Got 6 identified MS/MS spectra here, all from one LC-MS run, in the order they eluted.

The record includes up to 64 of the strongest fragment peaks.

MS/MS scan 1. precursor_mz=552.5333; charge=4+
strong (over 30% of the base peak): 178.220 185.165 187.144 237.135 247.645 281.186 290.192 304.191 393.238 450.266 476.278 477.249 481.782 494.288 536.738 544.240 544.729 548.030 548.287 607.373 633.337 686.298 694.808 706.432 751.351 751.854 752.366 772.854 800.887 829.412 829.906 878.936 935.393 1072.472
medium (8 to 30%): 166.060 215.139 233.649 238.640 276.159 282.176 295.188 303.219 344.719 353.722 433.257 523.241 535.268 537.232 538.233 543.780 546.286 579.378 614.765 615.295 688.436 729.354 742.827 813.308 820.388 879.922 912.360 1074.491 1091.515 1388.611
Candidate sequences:
1. RVHTIVISTQHDDEVSNEK, probability 0.90
Marked peaks: 215.14 [int. TI]; 237.14 [int. VH]; 238.64 [b4-H2O++]; 247.65 [b4++]; 276.16 [y2+]; 295.19 [b5-H2O++]; 304.19 [b5++]; 344.72 [b6-H2O++]; 353.72 [b6++]; 393.24 [b3+]; 476.28 [b4-H2O+]; 494.29 [b4+]; 536.74 [y9++]; 548.03 [prec-H2O++++]; 548.29 [prec-NH3++++]; 579.38 [a5+]; 607.37 [b5+]; 686.30 [y12-NH3++]; 688.44 [b6-H2O+]; 694.81 [y12++]; 706.43 [b6+]; 742.83 [y13-NH3++]; 751.35 [y13++]; 751.85 [y13++ isotope]; 800.89 [y14++]; 820.39 [y7+]; 935.39 [y8+]; 1072.47 [y9+]; 1388.61 [y12+]

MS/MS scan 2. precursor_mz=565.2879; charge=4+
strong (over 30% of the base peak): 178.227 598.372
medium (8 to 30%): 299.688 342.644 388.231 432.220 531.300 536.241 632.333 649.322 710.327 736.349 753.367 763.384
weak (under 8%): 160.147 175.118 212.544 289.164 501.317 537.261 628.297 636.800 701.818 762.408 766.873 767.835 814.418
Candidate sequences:
1. KYEDISPTSHNM[Oxidation]LQPLVNR, probability 0.99
Marked peaks: 175.12 [y1+]; 289.16 [y2+]; 299.69 [y5++]; 388.23 [y3+]; 501.32 [y4+]; 536.24 [b4+]; 598.37 [y5+]; 628.30 [b11-NH3++]; 636.80 [b11++]; 649.32 [b5+]; 701.82 [b12-NH3++]; 710.33 [b12++]; 736.35 [b6+]; 753.37 [y13-NH3++]; 766.87 [b13++]

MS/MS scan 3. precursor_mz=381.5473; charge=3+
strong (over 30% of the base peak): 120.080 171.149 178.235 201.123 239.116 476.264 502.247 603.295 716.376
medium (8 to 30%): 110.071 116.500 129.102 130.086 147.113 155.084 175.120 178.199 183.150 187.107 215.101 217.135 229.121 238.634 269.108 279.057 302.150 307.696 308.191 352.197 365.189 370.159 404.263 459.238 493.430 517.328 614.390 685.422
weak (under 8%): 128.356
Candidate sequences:
1. VVDLITHMSK, probability 0.99
Marked peaks: 110.07 [H immonium]; 129.10 [y1-H2O+]; 130.09 [y1-NH3+]; 147.11 [y1+]; 171.15 [a2+]; 302.15 [y5++]; 352.20 [int. ITH]; 365.19 [y3+]; 370.16 [int. THM]; 502.25 [y4+]; 603.30 [y5+]; 716.38 [y6+]

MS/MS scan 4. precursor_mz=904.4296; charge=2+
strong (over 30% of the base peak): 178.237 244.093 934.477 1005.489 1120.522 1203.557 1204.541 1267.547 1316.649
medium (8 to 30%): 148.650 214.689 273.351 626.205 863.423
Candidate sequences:
1. LANEIM[Oxidation]DAANETGSSIR, probability 0.90
Marked peaks: 244.09 [int. NE]; 863.42 [y8+]; 934.48 [y9+]; 1005.49 [y10+]; 1120.52 [y11+]; 1203.56 [y12-CH4SO+]; 1267.55 [y12+]; 1316.65 [y13-CH4SO+]

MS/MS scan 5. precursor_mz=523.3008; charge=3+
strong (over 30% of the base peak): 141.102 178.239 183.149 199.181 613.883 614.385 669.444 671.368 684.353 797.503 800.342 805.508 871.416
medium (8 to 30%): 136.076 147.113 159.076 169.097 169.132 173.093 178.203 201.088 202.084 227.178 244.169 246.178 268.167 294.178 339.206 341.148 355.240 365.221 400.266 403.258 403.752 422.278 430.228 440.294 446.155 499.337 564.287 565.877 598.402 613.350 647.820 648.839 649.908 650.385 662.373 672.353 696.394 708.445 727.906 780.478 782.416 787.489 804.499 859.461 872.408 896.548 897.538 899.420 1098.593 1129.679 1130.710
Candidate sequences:
1. LINSDEVQAVVRPK, probability 0.99
Marked peaks: 147.11 [y1+]; 199.18 [a2+]; 227.18 [b2+]; 244.17 [y2+]; 400.27 [y3+]; 446.16 [int. NSDE]; 499.34 [y4+]; 598.40 [y5+]; 669.44 [y6+]; 671.37 [y12++]; 727.91 [y13++]; 780.48 [y7-NH3+]; 797.50 [y7+]

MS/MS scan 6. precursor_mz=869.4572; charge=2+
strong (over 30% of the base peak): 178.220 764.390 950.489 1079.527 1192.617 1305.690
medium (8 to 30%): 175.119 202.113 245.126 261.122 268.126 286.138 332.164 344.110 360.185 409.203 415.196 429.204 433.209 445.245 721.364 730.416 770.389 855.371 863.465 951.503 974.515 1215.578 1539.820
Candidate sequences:
1. TPSFLLESVSTSGTVGR, probability 0.99
Marked peaks: 175.12 [y1+]; 268.13 [b3-H2O+]; 286.14 [b3+]; 415.20 [b4-H2O+]; 433.21 [b4+]; 445.25 [int. PSFL]; 764.39 [y8+]; 770.39 [y15++]; 863.47 [y9+]; 950.49 [y10+]; 974.52 [b9+]; 1079.53 [y11+]; 1192.62 [y12+]; 1305.69 [y13+]; 1539.82 [y15+]

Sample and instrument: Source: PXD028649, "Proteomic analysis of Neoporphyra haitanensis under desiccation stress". Sample species: Pyropia haitanensis. The study asks how the intertidal red alga Neoporphyra haitanensis responds at the protein level to desiccation and rehydration cycling. Thalli were air-dried to set relative water contents and then rehydrated. These runs compare fully hydrated thalli with thalli dried to 5% relative water content, using label-free proteomics. Sample conditions: material: thalli; treatment: hydrated (control). Digested with trypsin. MS2 spectra: HCD, acquired on Orbitrap Fusion Lumos.